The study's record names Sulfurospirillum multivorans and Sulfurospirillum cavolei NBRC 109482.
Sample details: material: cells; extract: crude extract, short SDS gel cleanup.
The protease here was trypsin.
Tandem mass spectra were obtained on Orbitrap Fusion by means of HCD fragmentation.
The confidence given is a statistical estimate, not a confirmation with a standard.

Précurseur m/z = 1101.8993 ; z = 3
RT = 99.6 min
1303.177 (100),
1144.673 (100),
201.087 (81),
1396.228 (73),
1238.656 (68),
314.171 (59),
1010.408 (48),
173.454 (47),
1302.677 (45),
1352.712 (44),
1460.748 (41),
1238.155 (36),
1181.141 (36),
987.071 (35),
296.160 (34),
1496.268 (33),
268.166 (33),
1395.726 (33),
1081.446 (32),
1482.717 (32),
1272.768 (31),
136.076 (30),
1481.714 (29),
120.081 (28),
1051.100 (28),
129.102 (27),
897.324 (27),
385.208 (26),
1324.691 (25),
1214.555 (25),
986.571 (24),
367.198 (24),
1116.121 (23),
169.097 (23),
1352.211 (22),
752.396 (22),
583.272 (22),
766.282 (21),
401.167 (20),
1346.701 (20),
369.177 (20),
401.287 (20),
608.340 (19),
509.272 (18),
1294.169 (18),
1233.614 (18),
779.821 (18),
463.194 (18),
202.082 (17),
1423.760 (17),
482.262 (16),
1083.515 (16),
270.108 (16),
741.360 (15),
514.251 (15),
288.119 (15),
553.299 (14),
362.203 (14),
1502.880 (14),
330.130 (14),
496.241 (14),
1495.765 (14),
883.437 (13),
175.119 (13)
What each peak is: imm. Y (136.08); y1 (175.12); b2 (201.09); internal AES-H2O (270.11); internal AES (288.12); b3-H2O (296.16); b3 (314.17); b4-H2O (367.20); b4 (385.21); y3 (401.29); b5-H2O (496.24); b5 (514.25); b6-H2O (583.27); y18(2+) (986.57); y18(2+) M+1 (987.07); y20(2+) (1116.12); y10 (1144.67); y22(2+) (1238.16); y22(2+) M+1 (1238.66); y11 (1272.77); y23-NH3(2+) (1294.17); y23(2+) (1302.68); y23(2+) M+1 (1303.18); y24(2+) (1352.21); y24(2+) M+1 (1352.71); y25(2+) (1395.73); y25(2+) M+1 (1396.23); y27(2+) (1495.77); y27(2+) M+1 (1496.27); y13 (1502.88)
Proposed peptide: EAIAESVEDEMQGADILMVKPALAYLDIIR [good]
Calculated monoisotopic mass: 3302.6778 Da; Share of listed intensity explained: 57%; Bond coverage: 14 of 29; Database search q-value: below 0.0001; Protein: Delta-aminolevulinic acid dehydratase (hemB, A0AA86DXA6); Position in protein: 228-257; Neutral mass: 3302.676 Da; Residues whose order the peaks leave open: E1-A2, D9-E10, M11-Q12, G13-L17, M18-V19, P21-D27